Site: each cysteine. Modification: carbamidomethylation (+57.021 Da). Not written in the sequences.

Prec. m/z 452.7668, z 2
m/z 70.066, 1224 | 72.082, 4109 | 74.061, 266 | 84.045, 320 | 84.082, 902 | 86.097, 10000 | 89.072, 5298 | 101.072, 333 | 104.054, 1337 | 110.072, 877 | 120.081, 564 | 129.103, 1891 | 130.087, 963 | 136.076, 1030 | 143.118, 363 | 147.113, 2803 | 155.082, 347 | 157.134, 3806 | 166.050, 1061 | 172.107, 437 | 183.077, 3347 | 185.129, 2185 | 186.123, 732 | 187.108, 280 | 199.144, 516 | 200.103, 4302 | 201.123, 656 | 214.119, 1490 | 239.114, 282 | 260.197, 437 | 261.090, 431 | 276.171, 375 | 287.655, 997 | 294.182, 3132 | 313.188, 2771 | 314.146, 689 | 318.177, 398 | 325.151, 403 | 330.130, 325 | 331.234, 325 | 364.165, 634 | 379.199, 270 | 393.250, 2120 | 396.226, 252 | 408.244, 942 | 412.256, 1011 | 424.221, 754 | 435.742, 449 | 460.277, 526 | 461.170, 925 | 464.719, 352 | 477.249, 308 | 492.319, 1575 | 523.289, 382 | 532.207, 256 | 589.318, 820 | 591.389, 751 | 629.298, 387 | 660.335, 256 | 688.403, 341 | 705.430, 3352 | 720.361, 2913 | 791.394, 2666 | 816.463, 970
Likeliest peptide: AQNVVVFK - 99%
Modifications: none
Elemental formula: C42H69N11O11
Matched intensity: 43%
Cleavages seen: 6 of 7
Order not fixed by the main ion series: A1-Q2
Peak identities: 72.082 (immonium V), 84.045 (immonium Q-17), 84.082 (immonium K-17), 101.072 (immonium Q), 120.081 (immonium F), 129.103 (y(1)-18), 130.087 (y(1)-17), 147.113 (y(1)), 172.107 (a(2)), 183.077 (b(2)-17), 200.103 (b(2)), 276.171 (y(2)-18), 294.182 (y(2)), 313.188 (internal NVV), 314.146 (b(3)), 393.250 (y(3)), 412.256 (internal NVVV), 492.319 (y(4)), 591.389 (y(5)), 688.403 (y(6)-17), 705.430 (y(6)), 816.463 (y(7)-17)

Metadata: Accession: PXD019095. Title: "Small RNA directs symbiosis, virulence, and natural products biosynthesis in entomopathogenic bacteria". The sample was prepared from Photorhabdus laumondii. The proteins had been digested by trypsin. Instrument | Q Exactive.